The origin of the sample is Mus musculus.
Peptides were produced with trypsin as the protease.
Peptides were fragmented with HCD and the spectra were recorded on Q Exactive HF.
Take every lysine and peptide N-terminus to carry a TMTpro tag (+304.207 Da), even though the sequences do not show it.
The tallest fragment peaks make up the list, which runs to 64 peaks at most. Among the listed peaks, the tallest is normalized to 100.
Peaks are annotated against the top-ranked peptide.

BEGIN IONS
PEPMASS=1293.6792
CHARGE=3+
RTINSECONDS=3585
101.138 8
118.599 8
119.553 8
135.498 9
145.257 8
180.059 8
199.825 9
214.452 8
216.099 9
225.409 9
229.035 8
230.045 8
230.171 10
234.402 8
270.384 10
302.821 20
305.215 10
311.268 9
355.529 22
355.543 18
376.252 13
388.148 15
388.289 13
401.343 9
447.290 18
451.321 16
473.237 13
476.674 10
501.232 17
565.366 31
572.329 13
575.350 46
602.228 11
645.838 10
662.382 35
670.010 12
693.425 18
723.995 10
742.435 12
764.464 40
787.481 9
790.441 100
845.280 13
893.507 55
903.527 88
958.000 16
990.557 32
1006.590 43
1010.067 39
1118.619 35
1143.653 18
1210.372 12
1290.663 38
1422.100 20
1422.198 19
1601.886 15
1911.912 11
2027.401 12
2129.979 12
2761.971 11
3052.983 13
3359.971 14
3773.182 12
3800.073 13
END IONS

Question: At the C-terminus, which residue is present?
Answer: K (lysine).

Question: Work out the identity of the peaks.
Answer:
  790.441 b5
  903.527 b6
  893.507 y5
  575.350 b3
  1006.590 y6
  764.464 y4
  1290.663 b10
  662.382 b4
  1118.619 b8
  990.557 b7
  565.366 y2
  1143.653 y7
  447.290 b2
  693.425 y3
  451.321 y1
  1601.886 b13
  388.148 internal SQGD
  572.329 y7^2
  376.252 b1
  305.215 tag ion
  216.099 internal QS

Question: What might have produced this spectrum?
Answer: AAQSQLSQGDLVVAIDGVNTDTM[+15.9949]THLEAQNK [99%]

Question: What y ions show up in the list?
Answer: y1, y2, y3, y4, y5, y6 and y7.

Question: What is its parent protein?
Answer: LIM domain-binding protein 3 (Ldb3, Q9JKS4), residues 38 to 68.

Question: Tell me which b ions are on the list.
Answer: b1, b2, b3, b4, b5, b6, b7, b8, b10 and b13.